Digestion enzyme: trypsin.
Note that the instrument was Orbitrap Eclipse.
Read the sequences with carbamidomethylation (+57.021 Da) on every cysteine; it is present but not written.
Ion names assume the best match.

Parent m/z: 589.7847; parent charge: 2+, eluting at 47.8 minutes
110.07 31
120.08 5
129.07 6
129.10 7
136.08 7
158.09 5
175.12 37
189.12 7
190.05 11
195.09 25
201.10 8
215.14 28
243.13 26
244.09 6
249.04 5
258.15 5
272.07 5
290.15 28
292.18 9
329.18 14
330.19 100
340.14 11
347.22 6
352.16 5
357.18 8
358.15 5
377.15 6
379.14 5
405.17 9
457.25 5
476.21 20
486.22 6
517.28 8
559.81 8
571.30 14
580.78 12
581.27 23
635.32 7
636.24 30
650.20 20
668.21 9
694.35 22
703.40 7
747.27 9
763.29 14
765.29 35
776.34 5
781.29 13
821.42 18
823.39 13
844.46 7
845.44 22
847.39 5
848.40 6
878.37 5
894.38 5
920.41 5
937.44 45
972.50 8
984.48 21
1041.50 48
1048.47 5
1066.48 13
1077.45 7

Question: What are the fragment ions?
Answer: y1 = 175.12; y5 = 635.32; y7 = 821.42; y8 = 984.48; y9 = 1041.50; b2 = 195.09; b3 = 358.15; b7 = 776.34; y1-NH3 = 158.09; b3-H2O = 340.14; p-H2O(2+) = 580.78; p-NH3(2+) = 581.27; imm. H = 110.07; imm. Y = 136.08

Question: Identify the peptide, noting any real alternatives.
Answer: HGYSVTMVER (confidence 99%)

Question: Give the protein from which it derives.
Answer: Uncharacterized protein Rv1260 (Rv1260, P9WM51), residues 23 to 32.

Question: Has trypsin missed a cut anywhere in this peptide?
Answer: Count: 0.

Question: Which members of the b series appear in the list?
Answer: b2, b3 and b7.

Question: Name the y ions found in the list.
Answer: y1, y5, y7, y8 and y9.